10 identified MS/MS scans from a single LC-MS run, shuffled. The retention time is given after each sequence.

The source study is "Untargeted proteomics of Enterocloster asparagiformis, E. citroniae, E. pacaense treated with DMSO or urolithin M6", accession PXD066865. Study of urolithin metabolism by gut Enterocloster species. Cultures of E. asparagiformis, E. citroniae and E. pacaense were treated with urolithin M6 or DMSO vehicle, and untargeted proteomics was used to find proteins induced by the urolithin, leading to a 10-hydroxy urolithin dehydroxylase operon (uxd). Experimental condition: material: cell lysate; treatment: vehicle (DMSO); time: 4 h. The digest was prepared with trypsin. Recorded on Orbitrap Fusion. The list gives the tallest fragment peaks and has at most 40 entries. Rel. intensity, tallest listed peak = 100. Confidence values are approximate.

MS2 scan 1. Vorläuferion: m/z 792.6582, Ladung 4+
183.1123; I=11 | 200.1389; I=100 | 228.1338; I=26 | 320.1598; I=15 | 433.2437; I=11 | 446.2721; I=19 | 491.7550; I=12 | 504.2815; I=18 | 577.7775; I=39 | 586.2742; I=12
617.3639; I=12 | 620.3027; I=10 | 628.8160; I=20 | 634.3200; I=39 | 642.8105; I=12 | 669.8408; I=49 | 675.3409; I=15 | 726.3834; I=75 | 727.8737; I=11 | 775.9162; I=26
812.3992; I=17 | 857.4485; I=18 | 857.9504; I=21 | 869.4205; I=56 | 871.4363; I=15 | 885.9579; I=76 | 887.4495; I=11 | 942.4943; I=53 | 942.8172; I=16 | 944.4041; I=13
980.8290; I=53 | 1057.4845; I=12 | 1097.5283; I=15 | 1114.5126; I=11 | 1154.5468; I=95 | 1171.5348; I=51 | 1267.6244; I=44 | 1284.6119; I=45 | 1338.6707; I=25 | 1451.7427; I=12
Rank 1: NIDTIDRNGDGIIGYVLAIGDIGHNDSIAR (99%)
Peak labels: 200.1389 is a2; 228.1338 is b2; 320.1598 is internal GYV; 433.2437 is internal IGYV; 446.2721 is y4; 491.7550 is y9²⁺; 577.7775 is y11²⁺; 586.2742 is b11²⁺; 634.3200 is y12²⁺; 642.8105 is b12²⁺; 669.8408 is y13²⁺; 675.3409 is y6; 726.3834 is y14²⁺; 727.8737 is b14²⁺; 775.9162 is y15²⁺; 812.3992 is y7; 857.4485 is y16²⁺; 857.9504 is y16²⁺+i; 869.4205 is y8; 885.9579 is y17²⁺; 942.4943 is y18²⁺; 980.8290 is y28³⁺; 1097.5283 is y10; 1114.5126 is b10; 1154.5468 is y11; 1171.5348 is b11; 1267.6244 is y12; 1284.6119 is b12; 1338.6707 is y13; 1451.7427 is y14
Retention time: 145.6 min

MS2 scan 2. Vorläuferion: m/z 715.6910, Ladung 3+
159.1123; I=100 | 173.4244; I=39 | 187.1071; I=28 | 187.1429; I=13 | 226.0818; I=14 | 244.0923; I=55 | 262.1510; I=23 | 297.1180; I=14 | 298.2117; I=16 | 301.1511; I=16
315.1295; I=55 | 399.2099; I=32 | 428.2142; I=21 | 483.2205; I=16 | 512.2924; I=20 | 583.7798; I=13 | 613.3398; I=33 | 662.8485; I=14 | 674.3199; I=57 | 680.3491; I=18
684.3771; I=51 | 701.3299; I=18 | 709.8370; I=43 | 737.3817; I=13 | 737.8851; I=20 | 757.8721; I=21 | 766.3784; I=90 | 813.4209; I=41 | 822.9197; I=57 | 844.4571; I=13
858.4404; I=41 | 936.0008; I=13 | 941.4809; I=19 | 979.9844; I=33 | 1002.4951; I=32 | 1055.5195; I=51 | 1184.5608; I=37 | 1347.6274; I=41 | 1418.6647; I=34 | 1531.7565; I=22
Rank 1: SVNEAILAYENQEATLHSR (99%)
Peak labels: 159.1123 is a2; 187.1071 is b2; 226.0818 is internal NE-H2O; 244.0923 is internal NE; 262.1510 is y2; 297.1180 is internal NEA-H2O; 298.2117 is internal AIL; 301.1511 is b3; 315.1295 is internal NEA; 399.2099 is y3; 428.2142 is internal NEAI; 483.2205 is b5-H2O; 512.2924 is y4; 583.7798 is y10-H2O²⁺; 613.3398 is y5; 674.3199 is y11²⁺; 684.3771 is y6; 701.3299 is y12-NH3²⁺; 709.8370 is y12²⁺; 757.8721 is y13-NH3²⁺; 766.3784 is y13²⁺; 813.4209 is y7; 822.9197 is y14²⁺; 858.4404 is y15²⁺; 941.4809 is y8; 979.9844 is y17²⁺; 1055.5195 is y9; 1184.5608 is y10; 1347.6274 is y11; 1418.6647 is y12; 1531.7565 is y13
Retention time: 93.6 min

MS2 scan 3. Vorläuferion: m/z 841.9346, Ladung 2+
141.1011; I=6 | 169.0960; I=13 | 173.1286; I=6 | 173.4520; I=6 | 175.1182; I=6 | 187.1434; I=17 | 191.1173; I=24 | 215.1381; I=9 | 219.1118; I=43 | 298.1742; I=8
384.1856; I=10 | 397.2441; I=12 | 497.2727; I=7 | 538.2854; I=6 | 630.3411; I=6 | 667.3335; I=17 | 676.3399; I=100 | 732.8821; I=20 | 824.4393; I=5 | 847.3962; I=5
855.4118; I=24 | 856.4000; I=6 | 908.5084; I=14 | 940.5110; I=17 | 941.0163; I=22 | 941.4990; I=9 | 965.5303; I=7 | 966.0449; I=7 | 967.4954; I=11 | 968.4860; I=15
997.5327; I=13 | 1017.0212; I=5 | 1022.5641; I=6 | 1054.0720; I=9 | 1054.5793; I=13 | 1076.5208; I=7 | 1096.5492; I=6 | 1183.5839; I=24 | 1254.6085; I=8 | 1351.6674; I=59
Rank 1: AFIPASQLSTEYVEK (99%)
Peak labels: 141.1011 is internal PA-CO; 169.0960 is internal PA; 191.1173 is a2; 219.1118 is b2; 384.1856 is internal PASQ; 497.2727 is internal PASQL; 538.2854 is y4; 667.3335 is y5; 676.3399 is y12²⁺; 732.8821 is y13²⁺; 855.4118 is y7; 968.4860 is y8; 1096.5492 is y9; 1183.5839 is y10; 1254.6085 is y11; 1351.6674 is y12
Retention time: 99.2 min

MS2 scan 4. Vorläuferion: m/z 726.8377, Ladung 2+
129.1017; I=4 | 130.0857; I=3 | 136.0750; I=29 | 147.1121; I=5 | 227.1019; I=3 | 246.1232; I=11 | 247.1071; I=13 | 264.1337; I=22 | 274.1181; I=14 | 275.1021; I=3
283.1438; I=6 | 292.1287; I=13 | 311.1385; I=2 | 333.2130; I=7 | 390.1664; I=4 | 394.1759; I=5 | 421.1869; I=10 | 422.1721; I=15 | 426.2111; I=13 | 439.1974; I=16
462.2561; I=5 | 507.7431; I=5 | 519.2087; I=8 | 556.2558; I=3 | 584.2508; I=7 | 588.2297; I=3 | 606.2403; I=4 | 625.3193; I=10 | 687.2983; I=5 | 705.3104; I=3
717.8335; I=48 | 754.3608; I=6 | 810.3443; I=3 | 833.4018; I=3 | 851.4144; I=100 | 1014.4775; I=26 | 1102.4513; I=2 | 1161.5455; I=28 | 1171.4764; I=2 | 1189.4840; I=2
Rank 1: QYFYPEYESVK (99%)
Peak labels: 129.1017 is y1-H2O; 130.0857 is y1-NH3; 136.0750 is Imm-Y; 147.1121 is y1; 227.1019 is internal PE; 264.1337 is a2; 274.1181 is b2-H2O; 275.1021 is b2-NH3; 283.1438 is internal YF-CO; 292.1287 is b2; 311.1385 is internal YF; 333.2130 is y3; 390.1664 is internal YPE; 421.1869 is b3-H2O; 422.1721 is b3-NH3; 426.2111 is y7²⁺; 439.1974 is b3; 462.2561 is y4; 507.7431 is y8²⁺; 519.2087 is internal PEYE; 584.2508 is b4-H2O; 606.2403 is internal PEYES; 625.3193 is y5; 705.3104 is internal PEYESV; 717.8335 is precursor-H2O²⁺; 754.3608 is y6; 810.3443 is b6-H2O; 833.4018 is y7-H2O; 851.4144 is y7; 1014.4775 is y8; 1102.4513 is b8-H2O; 1161.5455 is y9; 1189.4840 is b9-H2O
Retention time: 89.3 min

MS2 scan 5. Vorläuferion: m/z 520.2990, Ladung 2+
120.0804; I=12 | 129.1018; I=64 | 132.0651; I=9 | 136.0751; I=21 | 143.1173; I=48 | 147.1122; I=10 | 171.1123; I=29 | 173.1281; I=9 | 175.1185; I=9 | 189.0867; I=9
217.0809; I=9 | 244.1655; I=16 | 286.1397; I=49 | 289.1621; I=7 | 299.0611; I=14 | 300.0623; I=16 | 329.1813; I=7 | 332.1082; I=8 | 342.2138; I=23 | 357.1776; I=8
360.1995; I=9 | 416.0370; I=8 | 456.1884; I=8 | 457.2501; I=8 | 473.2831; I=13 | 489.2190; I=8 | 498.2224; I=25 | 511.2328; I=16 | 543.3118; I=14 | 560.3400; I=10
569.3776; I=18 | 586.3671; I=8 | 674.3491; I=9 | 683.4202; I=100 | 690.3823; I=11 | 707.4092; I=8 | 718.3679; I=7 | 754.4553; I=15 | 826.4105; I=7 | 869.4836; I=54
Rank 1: AVDAPILAGGR (99%)
Peak labels: 143.1173 is a2; 171.1123 is b2; 175.1185 is y1; 286.1397 is b3; 289.1621 is y3; 329.1813 is a4; 342.2138 is y7²⁺; 357.1776 is b4; 360.1995 is y4; 473.2831 is y5; 586.3671 is y6; 683.4202 is y7; 754.4553 is y8; 869.4836 is y9
Retention time: 72.3 min

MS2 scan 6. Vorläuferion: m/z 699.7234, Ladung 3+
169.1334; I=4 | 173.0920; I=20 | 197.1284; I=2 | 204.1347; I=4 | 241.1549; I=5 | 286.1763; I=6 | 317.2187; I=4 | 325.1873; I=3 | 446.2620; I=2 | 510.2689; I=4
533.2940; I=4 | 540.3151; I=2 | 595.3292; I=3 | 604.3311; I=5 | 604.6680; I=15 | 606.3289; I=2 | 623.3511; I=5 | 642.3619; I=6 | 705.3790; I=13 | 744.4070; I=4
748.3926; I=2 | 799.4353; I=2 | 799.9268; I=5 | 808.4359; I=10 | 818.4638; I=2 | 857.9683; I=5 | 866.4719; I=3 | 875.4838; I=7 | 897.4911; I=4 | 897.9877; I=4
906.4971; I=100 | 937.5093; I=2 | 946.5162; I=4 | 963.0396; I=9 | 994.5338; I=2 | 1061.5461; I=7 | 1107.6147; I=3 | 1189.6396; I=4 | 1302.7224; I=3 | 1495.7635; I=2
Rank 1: TAIPVQNALKDAGITASELGK (99%)
Peak labels: 169.1334 is internal PV-CO; 173.0920 is b2; 197.1284 is internal PV; 204.1347 is y2; 286.1763 is b3; 317.2187 is y3; 325.1873 is internal PVQ; 446.2620 is y4; 510.2689 is internal PVQNA; 533.2940 is y5; 595.3292 is y12²⁺; 604.3311 is y6; 604.6680 is y18³⁺; 623.3511 is internal PVQNAL; 642.3619 is y19³⁺; 705.3790 is y7; 744.4070 is y15²⁺; 799.4353 is y16-H2O²⁺; 799.9268 is y16-NH3²⁺; 808.4359 is y16²⁺; 818.4638 is y8; 857.9683 is y17²⁺; 875.4838 is y9; 897.4911 is y18-H2O²⁺; 897.9877 is y18-NH3²⁺; 906.4971 is y18²⁺; 946.5162 is y10; 963.0396 is y19²⁺; 1061.5461 is y11; 1189.6396 is y12; 1302.7224 is y13
Retention time: 110.5 min

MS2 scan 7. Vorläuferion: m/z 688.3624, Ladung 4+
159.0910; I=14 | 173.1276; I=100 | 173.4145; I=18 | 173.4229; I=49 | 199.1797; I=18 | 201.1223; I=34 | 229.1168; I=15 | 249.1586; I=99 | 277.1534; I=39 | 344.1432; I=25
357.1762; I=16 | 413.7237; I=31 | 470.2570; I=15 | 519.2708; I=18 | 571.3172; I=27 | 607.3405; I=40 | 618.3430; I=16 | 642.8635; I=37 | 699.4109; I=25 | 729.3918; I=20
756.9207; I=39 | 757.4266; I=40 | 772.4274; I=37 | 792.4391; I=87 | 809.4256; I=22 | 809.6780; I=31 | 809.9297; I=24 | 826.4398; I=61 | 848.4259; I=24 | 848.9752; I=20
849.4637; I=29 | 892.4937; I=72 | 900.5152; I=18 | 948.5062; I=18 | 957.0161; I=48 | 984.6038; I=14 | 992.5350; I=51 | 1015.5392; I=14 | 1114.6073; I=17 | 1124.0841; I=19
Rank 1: YILDDFAESLADIAVVDKPSKVEGR (99%)
Peak labels: 173.1276 is internal SL-CO; 201.1223 is internal SL; 229.1168 is internal LD; 249.1586 is a2; 277.1534 is b2; 344.1432 is internal LDD; 571.3172 is y5-NH3; 607.3405 is y11²⁺; 642.8635 is y12²⁺; 699.4109 is y13²⁺; 756.9207 is y14²⁺; 757.4266 is y14²⁺+i; 772.4274 is y7; 792.4391 is y15²⁺; 848.9752 is y16²⁺; 892.4937 is y17²⁺; 900.5152 is y8; 948.5062 is y18-NH3²⁺; 957.0161 is y18²⁺; 992.5350 is y19²⁺; 1015.5392 is y9; 1114.6073 is y10
Retention time: 139.4 min

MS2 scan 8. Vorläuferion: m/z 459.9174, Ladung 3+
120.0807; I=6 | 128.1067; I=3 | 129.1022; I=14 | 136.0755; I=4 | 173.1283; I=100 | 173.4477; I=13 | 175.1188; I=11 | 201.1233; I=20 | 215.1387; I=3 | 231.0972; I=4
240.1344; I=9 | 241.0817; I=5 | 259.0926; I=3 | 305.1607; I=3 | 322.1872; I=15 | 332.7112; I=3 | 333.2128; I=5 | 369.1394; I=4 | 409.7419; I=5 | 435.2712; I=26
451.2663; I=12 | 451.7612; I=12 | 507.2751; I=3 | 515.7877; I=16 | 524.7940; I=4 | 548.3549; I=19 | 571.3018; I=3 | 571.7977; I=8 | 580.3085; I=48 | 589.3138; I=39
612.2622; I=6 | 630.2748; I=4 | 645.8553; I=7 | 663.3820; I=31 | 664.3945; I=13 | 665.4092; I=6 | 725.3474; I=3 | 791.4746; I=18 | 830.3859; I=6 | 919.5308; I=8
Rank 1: SLEEQKDILFR (99%)
Peak labels: 120.0807 is Imm-F; 173.1283 is a2; 175.1188 is y1; 201.1233 is b2; 231.0972 is internal EE-CO; 241.0817 is internal EE-H2O; 259.0926 is internal EE; 305.1607 is y2-NH3; 322.1872 is y2; 435.2712 is y3; 451.2663 is y7-H2O²⁺; 451.7612 is y7-NH3²⁺; 515.7877 is y8-H2O²⁺; 524.7940 is y8²⁺; 548.3549 is y4; 580.3085 is y9-H2O²⁺; 589.3138 is y9²⁺; 645.8553 is y10²⁺; 663.3820 is y5; 791.4746 is y6; 830.3859 is b7; 919.5308 is y7
Retention time: 80.9 min

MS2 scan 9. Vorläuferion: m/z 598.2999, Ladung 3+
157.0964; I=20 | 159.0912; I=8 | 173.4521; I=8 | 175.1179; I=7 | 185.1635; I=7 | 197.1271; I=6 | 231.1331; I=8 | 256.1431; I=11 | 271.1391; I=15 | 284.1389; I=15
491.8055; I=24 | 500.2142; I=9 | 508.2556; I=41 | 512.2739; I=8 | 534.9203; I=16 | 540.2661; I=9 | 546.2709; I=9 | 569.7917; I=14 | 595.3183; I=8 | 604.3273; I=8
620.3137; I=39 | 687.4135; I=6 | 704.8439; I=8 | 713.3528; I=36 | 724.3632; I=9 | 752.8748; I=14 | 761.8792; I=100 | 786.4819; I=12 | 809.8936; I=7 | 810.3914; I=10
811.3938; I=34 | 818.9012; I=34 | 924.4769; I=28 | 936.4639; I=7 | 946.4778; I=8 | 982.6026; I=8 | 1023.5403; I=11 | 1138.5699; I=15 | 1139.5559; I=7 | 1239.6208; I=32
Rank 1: GVNPWTDVLSEEKYR (99%)
Peak labels: 157.0964 is b2; 159.0912 is Imm-W; 175.1179 is y1; 256.1431 is internal PW-CO; 271.1391 is b3; 284.1389 is internal PW; 500.2142 is internal PWTD; 508.2556 is y12³⁺; 512.2739 is y8²⁺; 546.2709 is y13³⁺; 569.7917 is y9²⁺; 595.3183 is y4; 620.3137 is y10²⁺; 704.8439 is y11-NH3²⁺; 713.3528 is y11²⁺; 724.3632 is y5; 752.8748 is y12-H2O²⁺; 761.8792 is y12²⁺; 809.8936 is b14²⁺; 810.3914 is y13-NH3²⁺; 811.3938 is y6; 818.9012 is y13²⁺; 924.4769 is y7; 1023.5403 is y8; 1138.5699 is y9; 1239.6208 is y10
Retention time: 103.5 min

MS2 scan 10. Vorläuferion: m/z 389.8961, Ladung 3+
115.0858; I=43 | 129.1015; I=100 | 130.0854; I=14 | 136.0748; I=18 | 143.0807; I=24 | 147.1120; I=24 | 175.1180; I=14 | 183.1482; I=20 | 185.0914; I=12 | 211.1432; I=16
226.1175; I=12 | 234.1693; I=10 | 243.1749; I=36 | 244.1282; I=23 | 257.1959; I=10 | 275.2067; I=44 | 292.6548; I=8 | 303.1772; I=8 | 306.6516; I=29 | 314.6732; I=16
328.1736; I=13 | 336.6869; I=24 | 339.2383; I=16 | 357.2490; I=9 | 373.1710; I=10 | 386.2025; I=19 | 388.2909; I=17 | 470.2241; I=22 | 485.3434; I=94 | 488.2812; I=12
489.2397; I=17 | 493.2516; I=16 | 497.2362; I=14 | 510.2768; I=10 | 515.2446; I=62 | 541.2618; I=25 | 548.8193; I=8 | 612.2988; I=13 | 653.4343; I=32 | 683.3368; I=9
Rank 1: AADKEPAPIKK (99%)
Peak labels: 115.0858 is a2; 129.1015 is y1-H2O; 130.0854 is y1-NH3; 143.0807 is b2; 147.1120 is y1; 183.1482 is internal PI-CO; 185.0914 is b4-NH3²⁺; 211.1432 is internal PI; 243.1749 is y4²⁺; 244.1282 is internal DK; 257.1959 is y2-H2O; 275.2067 is y2; 306.6516 is b6²⁺; 339.2383 is internal PIK; 373.1710 is internal DKE; 386.2025 is b4; 388.2909 is y3; 470.2241 is internal DKEP; 485.3434 is y4; 497.2362 is b5-H2O; 515.2446 is b5; 548.8193 is y10²⁺; 612.2988 is b6; 653.4343 is y6; 683.3368 is b7
Retention time: 21.9 min